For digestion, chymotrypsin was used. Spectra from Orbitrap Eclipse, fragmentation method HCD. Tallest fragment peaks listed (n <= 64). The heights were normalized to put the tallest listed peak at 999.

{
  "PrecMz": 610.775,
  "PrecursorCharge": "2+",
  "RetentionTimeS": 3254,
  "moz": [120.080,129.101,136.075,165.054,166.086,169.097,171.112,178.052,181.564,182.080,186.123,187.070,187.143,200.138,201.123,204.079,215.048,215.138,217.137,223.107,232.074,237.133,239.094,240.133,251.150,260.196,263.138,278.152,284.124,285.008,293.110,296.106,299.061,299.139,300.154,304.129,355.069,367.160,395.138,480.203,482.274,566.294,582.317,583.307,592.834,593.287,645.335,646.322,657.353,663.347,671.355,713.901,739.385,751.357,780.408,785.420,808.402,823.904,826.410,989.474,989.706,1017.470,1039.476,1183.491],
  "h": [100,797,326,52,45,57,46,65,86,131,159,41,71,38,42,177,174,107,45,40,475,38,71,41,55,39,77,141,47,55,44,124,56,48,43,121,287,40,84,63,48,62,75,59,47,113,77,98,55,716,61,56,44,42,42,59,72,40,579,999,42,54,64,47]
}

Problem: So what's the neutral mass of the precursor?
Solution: The neutral mass is 1219.535 Da, from (m/z − 1.00728) × 2.

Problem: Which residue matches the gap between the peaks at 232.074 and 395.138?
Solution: The gap amounts to 163.064; the matching residue is tyrosine (Y) at residue mass 163.063.

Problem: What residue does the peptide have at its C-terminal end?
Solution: The residue is tyrosine (Y).

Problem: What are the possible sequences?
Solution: AC(cam)YYPRVEY
Confidence: very high

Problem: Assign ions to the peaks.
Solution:
136.075: imm Y
182.080: y1
204.079: a2
232.074: b2
293.110: y2-H2O
395.138: b3
482.274: int(PRVE)
566.294: y4
645.335: y5-H2O
646.322: y5-NH3
663.347: y5
808.402: y6-H2O
826.410: y6
989.474: y7
1039.476: b8

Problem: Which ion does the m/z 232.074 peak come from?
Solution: The signal at m/z 232.074 is annotated b2: the first 2 residues (AC), charge 1+.